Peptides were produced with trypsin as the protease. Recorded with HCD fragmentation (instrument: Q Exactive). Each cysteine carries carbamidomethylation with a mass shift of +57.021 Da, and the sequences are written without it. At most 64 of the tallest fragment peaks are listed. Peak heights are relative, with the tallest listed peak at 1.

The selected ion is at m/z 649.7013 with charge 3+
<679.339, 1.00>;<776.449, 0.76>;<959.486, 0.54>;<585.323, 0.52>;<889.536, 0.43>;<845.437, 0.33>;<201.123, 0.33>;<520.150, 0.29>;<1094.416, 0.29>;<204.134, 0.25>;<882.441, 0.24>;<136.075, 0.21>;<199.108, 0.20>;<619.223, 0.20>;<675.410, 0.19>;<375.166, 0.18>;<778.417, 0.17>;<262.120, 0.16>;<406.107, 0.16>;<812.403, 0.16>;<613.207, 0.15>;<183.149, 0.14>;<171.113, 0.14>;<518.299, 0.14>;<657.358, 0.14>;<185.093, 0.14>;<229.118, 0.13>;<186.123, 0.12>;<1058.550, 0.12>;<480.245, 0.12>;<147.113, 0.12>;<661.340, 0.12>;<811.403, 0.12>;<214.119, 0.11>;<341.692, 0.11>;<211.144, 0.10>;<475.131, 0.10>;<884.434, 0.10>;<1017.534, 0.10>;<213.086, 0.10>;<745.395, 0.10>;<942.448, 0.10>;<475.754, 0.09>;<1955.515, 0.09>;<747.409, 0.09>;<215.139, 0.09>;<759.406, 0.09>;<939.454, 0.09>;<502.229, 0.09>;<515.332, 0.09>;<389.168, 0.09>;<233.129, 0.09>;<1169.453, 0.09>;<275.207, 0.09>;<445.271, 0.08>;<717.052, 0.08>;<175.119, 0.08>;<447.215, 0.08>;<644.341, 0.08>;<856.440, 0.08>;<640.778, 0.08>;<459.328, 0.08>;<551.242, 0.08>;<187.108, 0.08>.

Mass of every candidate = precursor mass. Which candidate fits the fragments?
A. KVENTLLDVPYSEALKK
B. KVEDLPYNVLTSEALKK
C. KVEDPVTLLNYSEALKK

B, namely KVEDLPYNVLTSEALKK. For the b and y ions, the match counts are 4 for A, 12 for B and 4 for C.

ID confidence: firm, 99%
Annotated peaks: 136.075: imm(Y), 147.113: y1, 211.144: b2-NH3, 275.207: y2, 341.692: b6^2, 375.166: int. PYN, 389.168: int. TSEA, 445.271: y8^2, 459.328: y4, 480.245: b8^2, 585.323: b5, 776.449: y7, 845.437: b7, 889.536: y8, 942.448: b8-NH3, 959.486: b8, 1058.550: b9